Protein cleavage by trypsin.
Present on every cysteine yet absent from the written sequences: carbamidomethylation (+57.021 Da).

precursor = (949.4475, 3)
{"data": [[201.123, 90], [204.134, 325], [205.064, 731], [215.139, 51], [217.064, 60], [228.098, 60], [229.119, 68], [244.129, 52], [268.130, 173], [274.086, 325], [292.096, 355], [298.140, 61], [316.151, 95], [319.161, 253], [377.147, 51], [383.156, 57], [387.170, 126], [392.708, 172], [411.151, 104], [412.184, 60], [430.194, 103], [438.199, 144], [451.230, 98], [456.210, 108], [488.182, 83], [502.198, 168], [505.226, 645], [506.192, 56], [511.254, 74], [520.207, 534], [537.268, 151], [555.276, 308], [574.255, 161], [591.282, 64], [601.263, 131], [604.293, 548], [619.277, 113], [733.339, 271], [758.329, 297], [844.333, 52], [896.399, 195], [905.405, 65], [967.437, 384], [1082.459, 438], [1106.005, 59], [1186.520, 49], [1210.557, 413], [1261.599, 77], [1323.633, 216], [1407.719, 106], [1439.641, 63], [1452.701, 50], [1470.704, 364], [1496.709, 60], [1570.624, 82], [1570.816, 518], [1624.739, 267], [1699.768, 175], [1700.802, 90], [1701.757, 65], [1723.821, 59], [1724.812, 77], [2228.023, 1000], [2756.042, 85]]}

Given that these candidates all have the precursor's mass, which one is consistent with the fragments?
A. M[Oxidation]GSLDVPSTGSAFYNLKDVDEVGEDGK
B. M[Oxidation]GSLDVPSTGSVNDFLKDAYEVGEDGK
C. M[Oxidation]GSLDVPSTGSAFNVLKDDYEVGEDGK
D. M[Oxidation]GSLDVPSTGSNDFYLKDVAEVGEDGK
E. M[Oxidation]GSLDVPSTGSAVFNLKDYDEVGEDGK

Best fit: B
Matched b and y fragment ions: 10 for A, 17 for B, 11 for C, 10 for D and 10 for E.

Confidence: fairly high
Fragment ions:
y21	2228.02
b2	205.06
y5	505.23
y6	604.29
b5	520.21
y10	1082.46
y11	1210.56
y9	967.44
y13	1470.70
b3	292.10
b3-H2O	274.09
y2	204.13
b6-CH4SO	555.28
y7	733.34
y3	319.16
y12	1323.63
y8	896.40
y15	1699.77
b5-H2O	502.20
b6-H2O	601.26
b4-H2O	387.17
b6	619.28
b5-CH4SO	456.21
y4-H2O	430.19
int. SLD	316.15
int. SL	201.12
int. LD	229.12
a6	591.28
int. SLD-H2O	298.14
b3-CH4SO	228.10
y21-NH3++	1106.01
int. KD	244.13
int. NDF	377.15
y13-H2O	1452.70